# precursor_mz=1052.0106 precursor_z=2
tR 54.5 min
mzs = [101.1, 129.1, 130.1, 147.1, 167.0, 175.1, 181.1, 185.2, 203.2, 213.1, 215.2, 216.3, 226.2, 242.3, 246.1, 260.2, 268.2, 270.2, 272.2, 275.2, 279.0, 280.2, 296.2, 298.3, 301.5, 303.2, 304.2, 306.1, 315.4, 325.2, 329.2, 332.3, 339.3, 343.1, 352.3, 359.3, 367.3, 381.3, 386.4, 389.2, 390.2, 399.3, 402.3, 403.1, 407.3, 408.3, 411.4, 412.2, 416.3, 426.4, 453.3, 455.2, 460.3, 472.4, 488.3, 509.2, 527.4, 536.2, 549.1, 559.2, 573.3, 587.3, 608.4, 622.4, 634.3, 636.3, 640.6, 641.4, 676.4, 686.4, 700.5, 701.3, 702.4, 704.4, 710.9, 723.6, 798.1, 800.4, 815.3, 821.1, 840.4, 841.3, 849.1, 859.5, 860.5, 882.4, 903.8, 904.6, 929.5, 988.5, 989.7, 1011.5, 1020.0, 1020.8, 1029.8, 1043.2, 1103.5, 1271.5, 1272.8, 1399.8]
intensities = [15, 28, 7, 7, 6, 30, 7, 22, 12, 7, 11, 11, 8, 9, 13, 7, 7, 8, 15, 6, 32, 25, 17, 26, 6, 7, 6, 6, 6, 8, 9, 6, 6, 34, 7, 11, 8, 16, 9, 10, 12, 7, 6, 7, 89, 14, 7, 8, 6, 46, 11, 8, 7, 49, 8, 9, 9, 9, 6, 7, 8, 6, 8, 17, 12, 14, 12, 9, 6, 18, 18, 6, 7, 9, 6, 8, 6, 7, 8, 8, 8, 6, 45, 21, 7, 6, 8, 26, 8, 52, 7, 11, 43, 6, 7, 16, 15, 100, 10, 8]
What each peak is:
  1271.5 y13
  407.3 b3
  988.5 y10
  472.4 y4
  849.1 y17++
  279.0 b2
  175.1 y1
  859.5 y9
  686.4 b6-H2O
  700.5 y14++
  1043.2 precursor-H2O++
  1103.5 y11
  408.3 b3 iso1
  636.3 y13++
  246.1 y2
  390.2 b3-NH3
  359.3 y3
  389.2 b3-H2O
  704.4 b6
  815.3 b7-NH3
  573.3 b5-H2O
  1399.8 y14
  929.5 b8
  800.4 y16++
  860.5 y9 iso1
  989.7 y10 iso1
  676.4 a6
  587.3 y5
Top hit: M[Oxidation]MQPSIKPADEGSAGDIIAR
Conf.: 60%
Other possibilities: MM[Oxidation]QPSIKPADEGSAGDIIAR, 40%
Precursor neutral mass: 2102.007 Da

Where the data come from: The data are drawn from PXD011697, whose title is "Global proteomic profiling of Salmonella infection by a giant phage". Conditions of this sample: organism: Salmonella enterica serovar Typhimurium; material: cells; medium: M9CA medium with glucose. Peptides were generated by digestion with trypsin. The instrument used was Orbitrap Fusion Lumos. Fragment tolerance: 0.5 m/z.